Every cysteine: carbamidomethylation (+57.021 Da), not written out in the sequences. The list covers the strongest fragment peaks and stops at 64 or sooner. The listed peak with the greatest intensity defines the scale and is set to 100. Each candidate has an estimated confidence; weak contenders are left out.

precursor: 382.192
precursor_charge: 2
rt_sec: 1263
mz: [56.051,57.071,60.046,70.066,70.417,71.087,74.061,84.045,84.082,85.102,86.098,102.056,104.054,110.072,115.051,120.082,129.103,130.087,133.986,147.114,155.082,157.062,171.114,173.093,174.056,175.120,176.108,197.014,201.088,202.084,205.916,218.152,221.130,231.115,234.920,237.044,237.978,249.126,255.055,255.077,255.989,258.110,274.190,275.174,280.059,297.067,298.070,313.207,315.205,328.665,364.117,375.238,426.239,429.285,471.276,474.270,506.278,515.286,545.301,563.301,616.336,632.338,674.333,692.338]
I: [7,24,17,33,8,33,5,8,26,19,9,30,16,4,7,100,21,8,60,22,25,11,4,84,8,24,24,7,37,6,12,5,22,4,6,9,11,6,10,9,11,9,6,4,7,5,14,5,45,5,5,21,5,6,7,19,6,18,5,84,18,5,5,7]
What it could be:
  AEGMTVR: very strong, 99%
PTMs: none
Elemental formula: C30H54N10O11S
Monoisotopic mass: 762.3694 Da
Matched intensity: 31%
Cleavages seen: 6 of 6
Order not shown by the fragments: none
Identified fragments: imm T 74.06, imm E-H2O 84.05, imm E 102.06, imm M 104.05, a2 173.09, y1 175.12, b2 201.09, b3 258.11, y2 274.19, y3 375.24, y4 506.28, y5 563.30, y6-H2O 674.33, y6 692.34

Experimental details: Peptides were generated by digestion with trypsin. Measurements were performed with Q Exactive as the instrument.